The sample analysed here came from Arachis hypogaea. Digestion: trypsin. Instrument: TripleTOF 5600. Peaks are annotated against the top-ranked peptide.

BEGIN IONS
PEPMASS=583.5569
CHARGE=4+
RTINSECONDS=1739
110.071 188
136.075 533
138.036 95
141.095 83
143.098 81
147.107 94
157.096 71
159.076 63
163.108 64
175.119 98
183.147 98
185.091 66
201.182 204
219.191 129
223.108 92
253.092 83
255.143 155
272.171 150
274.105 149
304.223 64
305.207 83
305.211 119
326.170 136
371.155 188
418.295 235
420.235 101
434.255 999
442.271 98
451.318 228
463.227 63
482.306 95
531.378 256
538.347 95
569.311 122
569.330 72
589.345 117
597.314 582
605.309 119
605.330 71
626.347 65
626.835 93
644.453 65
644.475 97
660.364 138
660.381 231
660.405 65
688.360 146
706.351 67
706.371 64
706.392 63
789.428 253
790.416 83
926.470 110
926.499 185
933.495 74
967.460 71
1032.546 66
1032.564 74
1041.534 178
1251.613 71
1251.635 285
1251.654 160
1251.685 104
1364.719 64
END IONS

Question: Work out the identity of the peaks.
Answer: 434.255 b1 | 597.314 b2 | 136.075 imm. Y | 789.428 y7 | 660.381 y6 | 110.071 imm. H | 371.155 internal PSAD | 1251.654 y11 | 255.143 y2-NH3 | 272.171 y2 | 274.105 internal SAD | 326.170 internal DIP | 305.211 whole tag | 589.345 y5 | 926.470 y8 | 175.119 y1 | 442.271 y4 | 253.092 internal DH | 569.330 a2 | 967.460 b6 | 157.096 internal PS-CO | 185.091 internal PS | 1364.719 y12 | 463.227 internal PLDH | 159.076 internal SA

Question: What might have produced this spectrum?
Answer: (itraq8)-EYPSADIPLDHEAFAVPR [near certain, 99%]